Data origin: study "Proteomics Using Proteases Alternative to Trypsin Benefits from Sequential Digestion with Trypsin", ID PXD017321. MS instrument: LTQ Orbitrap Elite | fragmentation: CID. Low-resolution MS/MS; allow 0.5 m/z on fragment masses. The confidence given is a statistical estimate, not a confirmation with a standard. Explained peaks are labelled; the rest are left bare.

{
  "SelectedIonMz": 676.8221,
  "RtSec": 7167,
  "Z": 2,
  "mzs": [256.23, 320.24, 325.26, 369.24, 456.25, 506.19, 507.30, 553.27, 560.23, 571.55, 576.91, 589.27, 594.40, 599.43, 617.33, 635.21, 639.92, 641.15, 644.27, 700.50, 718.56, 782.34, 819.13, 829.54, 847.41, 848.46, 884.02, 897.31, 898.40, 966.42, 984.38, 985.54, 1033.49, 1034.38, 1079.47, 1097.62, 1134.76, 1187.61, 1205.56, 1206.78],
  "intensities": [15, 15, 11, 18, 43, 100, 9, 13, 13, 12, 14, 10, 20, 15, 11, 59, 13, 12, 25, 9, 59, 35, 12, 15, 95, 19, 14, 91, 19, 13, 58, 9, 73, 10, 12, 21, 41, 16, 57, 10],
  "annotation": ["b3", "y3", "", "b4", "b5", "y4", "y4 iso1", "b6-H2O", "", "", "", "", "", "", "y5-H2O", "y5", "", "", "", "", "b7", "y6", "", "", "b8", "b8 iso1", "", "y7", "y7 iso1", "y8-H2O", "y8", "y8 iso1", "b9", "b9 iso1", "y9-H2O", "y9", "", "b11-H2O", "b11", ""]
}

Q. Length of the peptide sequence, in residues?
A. Residues: 12.

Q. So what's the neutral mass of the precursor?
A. 1351.630 Da, obtained as 2 × (m/z − 1.00728).

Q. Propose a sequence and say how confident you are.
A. GVVLSDFEWTAE - 0.99